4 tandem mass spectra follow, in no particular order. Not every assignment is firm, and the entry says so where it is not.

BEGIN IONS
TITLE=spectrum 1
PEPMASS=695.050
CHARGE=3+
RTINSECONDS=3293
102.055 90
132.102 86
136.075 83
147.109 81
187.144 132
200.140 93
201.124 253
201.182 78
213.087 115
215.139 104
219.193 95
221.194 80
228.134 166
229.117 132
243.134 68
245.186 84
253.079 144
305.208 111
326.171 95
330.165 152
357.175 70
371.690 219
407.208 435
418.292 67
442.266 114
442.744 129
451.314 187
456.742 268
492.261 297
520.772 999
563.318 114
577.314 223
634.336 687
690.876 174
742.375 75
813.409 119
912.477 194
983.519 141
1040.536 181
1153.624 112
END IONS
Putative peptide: (itraq8)-HGQDAVAGINLETIDIL (prob. 99%)
Modified residues: an iTRAQ 8-plex tag on the N-terminus; Theoretical neutral mass: 2082.1264 Da; Protein: Alpha glucosidase (C7M84_017722, A0A423SJF6); Species: Penaeus vannamei
Explained peaks: 102.055 -> E immonium, 132.102 -> y1, 187.144 -> internal-TI-CO, 200.140 -> internal-IN-CO, 201.124 -> internal-ID-CO, 215.139 -> internal-TI, 228.134 -> internal-IN, 229.117 -> internal-ID, 243.134 -> internal-LE, 245.186 -> y2, 330.165 -> internal-TID, 357.175 -> internal-NLE, 371.690 -> b4^2, 407.208 -> b5^2, 442.266 -> b1, 456.742 -> b6^2, 492.261 -> b7^2, 520.772 -> b8^2, 577.314 -> b9^2, 634.336 -> b10^2, 690.876 -> b11^2, 742.375 -> b4, 813.409 -> b5, 912.477 -> b6, 983.519 -> b7, 1040.536 -> b8, 1153.624 -> b9

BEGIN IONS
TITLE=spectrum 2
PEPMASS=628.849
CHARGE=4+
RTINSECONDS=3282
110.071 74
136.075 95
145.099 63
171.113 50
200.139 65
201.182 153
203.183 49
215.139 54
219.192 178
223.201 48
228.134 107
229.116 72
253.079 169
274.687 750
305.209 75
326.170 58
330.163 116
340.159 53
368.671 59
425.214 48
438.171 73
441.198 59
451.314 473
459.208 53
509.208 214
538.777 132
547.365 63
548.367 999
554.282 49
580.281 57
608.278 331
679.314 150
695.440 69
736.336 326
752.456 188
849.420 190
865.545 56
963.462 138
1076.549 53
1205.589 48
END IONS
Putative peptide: HGQDAVAGINLETIDILGFPK(itraq8) (prob. 99%)
Modified residues: an iTRAQ 8-plex tag on K21; Theoretical neutral mass: 2511.3640 Da; Protein: Alpha glucosidase (C7M84_017722, A0A423SJF6); Species: Penaeus vannamei
Explained peaks: 110.071 -> H immonium, 171.113 -> internal-AV, 200.139 -> internal-IN-CO, 215.139 -> internal-TI, 228.134 -> internal-IN, 229.116 -> internal-ID, 274.687 -> y2^2, 330.163 -> internal-TID, 340.159 -> b7^2, 368.671 -> b8^2, 425.214 -> b9^2, 438.171 -> b4, 451.314 -> y1, 459.208 -> internal-ETID, 509.208 -> b5, 538.777 -> b11^2, 548.367 -> y2, 580.281 -> a6, 608.278 -> b6, 679.314 -> b7, 695.440 -> y3, 736.336 -> b8, 752.456 -> y4, 849.420 -> b9, 865.545 -> y5, 963.462 -> b10, 1076.549 -> b11, 1205.589 -> b12

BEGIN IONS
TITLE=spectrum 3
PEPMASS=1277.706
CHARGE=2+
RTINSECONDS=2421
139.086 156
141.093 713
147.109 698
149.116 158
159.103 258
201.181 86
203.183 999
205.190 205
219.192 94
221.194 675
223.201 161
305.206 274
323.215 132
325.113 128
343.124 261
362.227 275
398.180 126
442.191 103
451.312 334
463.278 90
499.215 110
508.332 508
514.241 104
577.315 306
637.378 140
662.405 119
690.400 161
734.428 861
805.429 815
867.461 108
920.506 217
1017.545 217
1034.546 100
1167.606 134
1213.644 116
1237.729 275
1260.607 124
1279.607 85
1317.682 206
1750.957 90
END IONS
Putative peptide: (itraq8)-GTNLDK(itraq8)PWNWPEGK(itraq8) (prob. 99%)
Modified residues: an iTRAQ 8-plex tag on the N-terminus, an iTRAQ 8-plex tag on K6 and an iTRAQ 8-plex tag on K14; Theoretical neutral mass: 2553.4108 Da; Protein: Alpha glucosidase (C7M84_017722, A0A423SJF6); Species: Penaeus vannamei
Explained peaks: 362.227 -> b1, 398.180 -> internal-PWN, 451.312 -> y1, 463.278 -> b2, 508.332 -> y2, 577.315 -> b3, 637.378 -> y3, 662.405 -> a4, 690.400 -> b4, 734.428 -> y4, 805.429 -> b5, 920.506 -> y5, 1034.546 -> y6, 1237.729 -> b6, 1317.682 -> y8

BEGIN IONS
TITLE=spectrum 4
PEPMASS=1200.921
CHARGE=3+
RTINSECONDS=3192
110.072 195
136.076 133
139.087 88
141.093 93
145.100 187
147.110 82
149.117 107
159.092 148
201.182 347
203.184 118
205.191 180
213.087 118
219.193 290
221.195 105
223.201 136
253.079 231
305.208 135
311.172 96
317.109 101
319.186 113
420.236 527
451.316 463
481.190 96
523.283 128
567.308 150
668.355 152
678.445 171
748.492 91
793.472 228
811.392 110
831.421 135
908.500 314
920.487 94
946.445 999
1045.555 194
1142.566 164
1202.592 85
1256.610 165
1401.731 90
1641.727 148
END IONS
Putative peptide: (itraq8)-DFTYDPVNWGDM(ox)PDLINELHN(deam)DNIK(itraq8) (prob. 80%); else (itraq8)-DFTYDPVNW(ox)GDMPDLINELHN(deam)DNIK(itraq8) (prob. 15%)
Protein: Alpha glucosidase (C7M84_017722, A0A423SJF6); Species: Penaeus vannamei
Explained peaks, assuming the first: 110.072 -> H immonium, 136.076 -> Y immonium, 159.092 -> W immonium, 213.087 -> internal-DP, 311.172 -> internal-PVN, 420.236 -> b1, 451.316 -> y1, 523.283 -> y6^2, 567.308 -> b2, 668.355 -> b3, 678.445 -> y3, 793.472 -> y4, 831.421 -> b4, 908.500 -> y5, 920.487 -> y13^2, 946.445 -> b5, 1045.555 -> y6, 1142.566 -> b7, 1256.610 -> b8, 1401.731 -> y9

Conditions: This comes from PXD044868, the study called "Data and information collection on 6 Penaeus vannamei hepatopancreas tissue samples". The sample derives from Penaeus vannamei. Experimental condition: material: hepatopancreas; treatment: white spot syndrome virus infection; time: 12 h post infection. enzyme=trypsin. The data come from Q Exactive HF.